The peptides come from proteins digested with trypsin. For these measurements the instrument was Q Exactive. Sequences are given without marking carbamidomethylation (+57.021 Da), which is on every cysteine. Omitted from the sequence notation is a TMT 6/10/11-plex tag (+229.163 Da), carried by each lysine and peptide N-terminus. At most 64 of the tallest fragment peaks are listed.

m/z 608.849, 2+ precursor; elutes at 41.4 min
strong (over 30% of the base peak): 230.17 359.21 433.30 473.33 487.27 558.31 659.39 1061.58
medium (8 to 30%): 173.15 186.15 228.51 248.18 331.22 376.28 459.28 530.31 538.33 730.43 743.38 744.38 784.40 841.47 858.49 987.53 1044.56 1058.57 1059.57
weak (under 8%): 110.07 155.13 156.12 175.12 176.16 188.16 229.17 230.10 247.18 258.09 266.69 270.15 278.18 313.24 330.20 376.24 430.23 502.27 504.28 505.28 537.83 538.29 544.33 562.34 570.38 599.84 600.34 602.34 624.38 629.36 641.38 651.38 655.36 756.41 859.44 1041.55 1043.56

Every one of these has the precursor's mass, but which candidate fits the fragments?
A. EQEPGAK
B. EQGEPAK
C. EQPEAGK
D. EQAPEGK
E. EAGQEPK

It's D: EQAPEGK. b and y ions that find a matching peak: 5 for A, 5 for B, 7 for C, 12 for D and 7 for E.

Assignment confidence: 99%
Ion assignments:
230.17 → cleaved tag
330.20 → y4++
331.22 → a1
359.21 → b1
376.28 → y1
433.30 → y2
459.28 → a2
487.27 → b2
530.31 → a3
544.33 → y3-H2O
558.31 → b3
562.34 → y3
599.84 → prec-H2O++
600.34 → prec-NH3++
641.38 → y4-H2O
655.36 → b4
659.39 → y4
730.43 → y5
756.41 → a5
784.40 → b5
841.47 → y6-NH3
858.49 → y6